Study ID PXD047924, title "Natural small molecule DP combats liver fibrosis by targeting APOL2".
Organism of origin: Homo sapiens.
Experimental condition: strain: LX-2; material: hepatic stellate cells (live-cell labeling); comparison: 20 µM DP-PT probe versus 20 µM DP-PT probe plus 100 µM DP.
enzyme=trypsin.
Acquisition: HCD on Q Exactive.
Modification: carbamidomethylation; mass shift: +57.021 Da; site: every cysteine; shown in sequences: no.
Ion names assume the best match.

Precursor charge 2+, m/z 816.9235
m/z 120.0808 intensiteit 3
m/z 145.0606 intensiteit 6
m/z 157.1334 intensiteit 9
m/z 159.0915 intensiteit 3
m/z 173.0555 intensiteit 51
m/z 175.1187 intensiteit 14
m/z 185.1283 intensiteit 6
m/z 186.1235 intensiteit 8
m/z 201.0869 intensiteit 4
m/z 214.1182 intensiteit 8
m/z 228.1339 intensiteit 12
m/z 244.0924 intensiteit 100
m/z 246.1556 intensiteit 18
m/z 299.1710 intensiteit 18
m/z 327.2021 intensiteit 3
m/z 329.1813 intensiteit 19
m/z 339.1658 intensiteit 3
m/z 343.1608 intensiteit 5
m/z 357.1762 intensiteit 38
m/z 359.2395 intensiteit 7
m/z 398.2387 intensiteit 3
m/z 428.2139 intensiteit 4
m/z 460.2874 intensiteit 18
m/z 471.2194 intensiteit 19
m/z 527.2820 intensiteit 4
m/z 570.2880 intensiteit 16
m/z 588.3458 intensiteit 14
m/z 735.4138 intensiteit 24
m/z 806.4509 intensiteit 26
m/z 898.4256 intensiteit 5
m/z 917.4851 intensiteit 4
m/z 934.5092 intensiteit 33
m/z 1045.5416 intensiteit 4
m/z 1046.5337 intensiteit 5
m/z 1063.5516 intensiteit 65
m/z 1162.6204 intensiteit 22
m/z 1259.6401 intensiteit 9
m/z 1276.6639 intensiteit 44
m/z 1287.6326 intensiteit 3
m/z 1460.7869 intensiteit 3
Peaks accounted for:
- y1 +R, 175.1187
- y2 +A, 246.1556
- y3 +I, 359.2395
- y4 +T, 460.2874
- y5 +Q, 588.3458
- y6 +F, 735.4138
- y7 +A, 806.4509
- y8 +Q, 934.5092
- y9 +E, 1063.5516
- y10 +V, 1162.6204
- y11 +N, 1276.6639
- y13 +AI, 1460.7869
- b1 +[Carbamyl]-E, 173.0555
- b2 +A, 244.0924
- b3 +I, 357.1762
- b4 +N, 471.2194
- b5 +V, 570.2880
- b8 +EQA, 898.4256
- y8-NH3, 917.4851
- y9-H2O, 1045.5416
- y9-NH3, 1046.5337
- y11-NH3, 1259.6401
- b3-H2O, 339.1658
- a1, 145.0606
- a3, 329.1813
- int. AI-CO, 157.1334
- int. AI, 185.1283
- int. NV-CO, 186.1235
- int. NV, 214.1182
- int. IN, 228.1339
- int. AIN, 299.1710
- int. INV, 327.2021
- int. NVE, 343.1608
- int. AINV, 398.2387
- int. VEQA, 428.2139
- F immonium, 120.0808
Interpretation: [Carbamyl]-EAINVEQAFQTIAR [90%]
Theoretical neutral mass: 1631.8267 Da
Share of listed intensity explained: 98%
Cleavages seen: 13 of 13
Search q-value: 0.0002
Taxon: Homo sapiens